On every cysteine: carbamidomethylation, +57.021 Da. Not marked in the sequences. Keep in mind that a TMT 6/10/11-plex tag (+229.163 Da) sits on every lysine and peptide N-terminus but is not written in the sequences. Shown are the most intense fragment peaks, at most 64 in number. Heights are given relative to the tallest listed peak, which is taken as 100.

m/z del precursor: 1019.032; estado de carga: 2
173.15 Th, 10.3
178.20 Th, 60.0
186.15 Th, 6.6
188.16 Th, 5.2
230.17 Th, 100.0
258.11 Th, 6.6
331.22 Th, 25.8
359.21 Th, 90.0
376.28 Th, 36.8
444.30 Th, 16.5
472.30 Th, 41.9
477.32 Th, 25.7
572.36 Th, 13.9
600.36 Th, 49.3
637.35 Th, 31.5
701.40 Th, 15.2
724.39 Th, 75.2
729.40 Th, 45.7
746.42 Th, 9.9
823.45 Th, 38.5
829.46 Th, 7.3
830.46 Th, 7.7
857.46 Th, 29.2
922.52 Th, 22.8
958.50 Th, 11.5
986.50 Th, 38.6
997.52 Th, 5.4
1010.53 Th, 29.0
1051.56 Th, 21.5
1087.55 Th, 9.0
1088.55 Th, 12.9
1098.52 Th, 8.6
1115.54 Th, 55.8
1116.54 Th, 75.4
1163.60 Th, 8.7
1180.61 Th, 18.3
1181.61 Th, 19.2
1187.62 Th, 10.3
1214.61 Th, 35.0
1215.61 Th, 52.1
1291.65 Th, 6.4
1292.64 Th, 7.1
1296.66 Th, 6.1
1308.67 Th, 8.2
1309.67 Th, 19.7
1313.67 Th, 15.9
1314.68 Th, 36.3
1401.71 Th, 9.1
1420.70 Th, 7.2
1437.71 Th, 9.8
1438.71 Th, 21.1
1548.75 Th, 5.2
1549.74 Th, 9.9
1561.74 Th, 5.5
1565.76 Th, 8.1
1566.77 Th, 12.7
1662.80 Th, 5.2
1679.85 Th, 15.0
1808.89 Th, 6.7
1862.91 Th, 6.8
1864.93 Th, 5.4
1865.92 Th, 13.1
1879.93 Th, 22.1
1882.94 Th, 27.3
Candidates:
1) ELQEQEEVVSCTK, very high
PTMs: only the fixed ones; Calculated mass: 2036.0502 Da; Share of listed intensity explained: 77%; Cleavages seen: 12 of 12; Protein match: Early endosome antigen 1 (Eea1, Q8BL66); Position in protein: 773-785; Precursor neutral mass: 2036.049 Da
Peak labels:
173.15 Th, 10.3 "?"
178.20 Th, 60.0 "?"
186.15 Th, 6.6 "?"
188.16 Th, 5.2 "?"
230.17 Th, 100.0 "tag ion"
258.11 Th, 6.6 "internal-QE"
331.22 Th, 25.8 "a1"
359.21 Th, 90.0 "b1"
376.28 Th, 36.8 "y1"
444.30 Th, 16.5 "a2"
472.30 Th, 41.9 "b2"
477.32 Th, 25.7 "y2"
572.36 Th, 13.9 "a3"
600.36 Th, 49.3 "b3"
637.35 Th, 31.5 "y3"
701.40 Th, 15.2 "a4"
724.39 Th, 75.2 "y4"
729.40 Th, 45.7 "b4"
746.42 Th, 9.9 "?"
823.45 Th, 38.5 "y5"
829.46 Th, 7.3 "a5"
830.46 Th, 7.7 "a5 13C"
857.46 Th, 29.2 "b5"
922.52 Th, 22.8 "y6"
958.50 Th, 11.5 "a6"
986.50 Th, 38.6 "b6"
997.52 Th, 5.4 "?"
1010.53 Th, 29.0 "parent-17(2+)"
1051.56 Th, 21.5 "y7"
1087.55 Th, 9.0 "a7"
1088.55 Th, 12.9 "?"
1098.52 Th, 8.6 "b7-17"
1115.54 Th, 55.8 "b7"
1116.54 Th, 75.4 "b7 13C"
1163.60 Th, 8.7 "?"
1180.61 Th, 18.3 "y8"
1181.61 Th, 19.2 "y8 13C"
1187.62 Th, 10.3 "?"
1214.61 Th, 35.0 "b8"
1215.61 Th, 52.1 "b8 13C"
1291.65 Th, 6.4 "y9-17"
1292.64 Th, 7.1 "y9-17 13C"
1296.66 Th, 6.1 "b9-17"
1308.67 Th, 8.2 "y9"
1309.67 Th, 19.7 "?"
1313.67 Th, 15.9 "b9"
1314.68 Th, 36.3 "?"
1401.71 Th, 9.1 "?"
1420.70 Th, 7.2 "?"
1437.71 Th, 9.8 "y10"
1438.71 Th, 21.1 "?"
1548.75 Th, 5.2 "y11-17"
1549.74 Th, 9.9 "?"
1561.74 Th, 5.5 "?"
1565.76 Th, 8.1 "y11"
1566.77 Th, 12.7 "y11 13C"
1662.80 Th, 5.2 "?"
1679.85 Th, 15.0 "?"
1808.89 Th, 6.7 "?"
1862.91 Th, 6.8 "?"
1864.93 Th, 5.4 "?"
1865.92 Th, 13.1 "?"
1879.93 Th, 22.1 "?"
1882.94 Th, 27.3 "?"

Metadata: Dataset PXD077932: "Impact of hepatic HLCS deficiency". The sample was taken from Mus musculus. Conditions of this sample: run type: fraction series; material: liver; genotype: Hlcs floxed; time: 24 h fasted; tmt mix: eGFP-injected control and iCre-injected Hlcs liver knockout; fraction: 12. For digestion, trypsin was used. Tandem mass spectra were obtained on Orbitrap Fusion Lumos by means of HCD fragmentation.